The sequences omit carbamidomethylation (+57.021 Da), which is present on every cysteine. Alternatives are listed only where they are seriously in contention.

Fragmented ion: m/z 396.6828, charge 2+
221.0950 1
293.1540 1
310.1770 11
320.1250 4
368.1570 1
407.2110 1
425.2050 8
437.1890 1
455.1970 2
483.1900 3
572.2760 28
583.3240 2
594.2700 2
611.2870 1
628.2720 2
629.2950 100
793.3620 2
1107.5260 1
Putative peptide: no peptide assigned
Observed mass: 791.351 Da

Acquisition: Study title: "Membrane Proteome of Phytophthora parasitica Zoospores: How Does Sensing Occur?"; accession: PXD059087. Sample organism: Phytophthora nicotianae. Sample conditions: material: zoospore flagella membrane fraction; time: zoospore stage; medium: V8 liquid medium, then 2% water agar for 7 days, zoospores released in water; extract: membrane-enriched (Mem-PER), SDS-PAGE gel band in-gel tryptic digest. Cleavage enzyme: trypsin. Run on timsTOF Pro.